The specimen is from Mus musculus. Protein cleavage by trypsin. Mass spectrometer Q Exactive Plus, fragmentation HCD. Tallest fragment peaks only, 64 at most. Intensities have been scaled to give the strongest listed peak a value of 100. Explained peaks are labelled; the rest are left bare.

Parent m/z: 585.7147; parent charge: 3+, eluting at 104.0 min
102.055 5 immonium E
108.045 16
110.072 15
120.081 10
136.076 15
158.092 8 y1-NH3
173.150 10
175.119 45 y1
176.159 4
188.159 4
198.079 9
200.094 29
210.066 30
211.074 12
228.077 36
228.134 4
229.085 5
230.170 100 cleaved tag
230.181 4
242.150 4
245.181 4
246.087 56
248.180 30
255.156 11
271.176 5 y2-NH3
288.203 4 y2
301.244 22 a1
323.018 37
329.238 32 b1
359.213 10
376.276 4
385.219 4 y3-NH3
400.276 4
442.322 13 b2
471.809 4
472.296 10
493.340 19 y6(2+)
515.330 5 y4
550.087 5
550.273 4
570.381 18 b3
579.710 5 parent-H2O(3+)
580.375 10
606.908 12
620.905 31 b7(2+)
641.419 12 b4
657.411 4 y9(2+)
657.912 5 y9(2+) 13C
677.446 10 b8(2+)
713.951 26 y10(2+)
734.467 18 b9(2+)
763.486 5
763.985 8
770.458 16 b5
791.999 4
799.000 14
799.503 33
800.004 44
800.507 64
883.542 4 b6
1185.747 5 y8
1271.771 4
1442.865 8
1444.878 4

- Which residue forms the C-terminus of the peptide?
  Arginine (R)

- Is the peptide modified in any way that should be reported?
  Yes, list a TMT 6/10/11-plex tag on the N-terminus and a TMT 6/10/11-plex tag on K7.

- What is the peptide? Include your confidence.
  {"[+229.1629]-VLQAELK[+229.1629]INIR": "90%"}

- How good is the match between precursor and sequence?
  Theoretical m/z 585.7134; mass error +2.2 ppm.

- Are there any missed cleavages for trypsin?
  After K7; 1 in total.